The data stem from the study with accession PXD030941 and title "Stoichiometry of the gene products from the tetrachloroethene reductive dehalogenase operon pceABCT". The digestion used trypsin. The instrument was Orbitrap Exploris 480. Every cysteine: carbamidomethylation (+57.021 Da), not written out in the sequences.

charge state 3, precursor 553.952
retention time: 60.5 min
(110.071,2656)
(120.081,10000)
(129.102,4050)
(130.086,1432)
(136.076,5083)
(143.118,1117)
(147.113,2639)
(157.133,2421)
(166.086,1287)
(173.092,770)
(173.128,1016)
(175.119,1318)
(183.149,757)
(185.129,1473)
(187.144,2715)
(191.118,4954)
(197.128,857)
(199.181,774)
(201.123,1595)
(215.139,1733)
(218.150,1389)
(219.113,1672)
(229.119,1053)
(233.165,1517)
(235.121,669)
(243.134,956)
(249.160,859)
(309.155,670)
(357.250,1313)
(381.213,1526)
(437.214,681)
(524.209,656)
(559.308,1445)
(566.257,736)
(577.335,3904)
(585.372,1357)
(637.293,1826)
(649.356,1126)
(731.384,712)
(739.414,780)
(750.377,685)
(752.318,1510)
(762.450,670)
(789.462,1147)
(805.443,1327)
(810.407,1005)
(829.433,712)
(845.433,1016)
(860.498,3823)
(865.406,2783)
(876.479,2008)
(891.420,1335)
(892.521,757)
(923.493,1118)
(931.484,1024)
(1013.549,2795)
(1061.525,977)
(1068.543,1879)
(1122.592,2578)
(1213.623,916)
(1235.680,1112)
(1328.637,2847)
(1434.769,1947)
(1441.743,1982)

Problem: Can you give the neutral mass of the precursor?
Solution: 1658.834 Da; that is (m/z − 1.00728) times 3.

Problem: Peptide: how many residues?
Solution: It contains 15 residues.

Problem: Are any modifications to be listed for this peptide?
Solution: Nope.

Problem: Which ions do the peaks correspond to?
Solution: F immonium (120.081); Y immonium (136.076); a(2) (191.118); y(1)-H2O (129.102); y(5) (577.335); y(9) (1013.549); H immonium (110.071); y(1) (147.113); int AL-CO (157.133); y(8) (876.479); y(13) (1441.743); b(2) (219.113); y(2)-NH3 (201.123); y(3) (381.213); int AL (185.129); y(1)-NH3 (130.086); y(2) (218.150); y(7) (805.443); int ID (229.119); y(11) (1213.623); int PV (197.128); int HALD (437.214)

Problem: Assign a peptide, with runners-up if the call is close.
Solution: AFIDAEHALDPVYAK
Match probability: 0.99

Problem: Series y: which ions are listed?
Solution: y1, y2, y3, y5, y7, y8, y9, y11 and y13.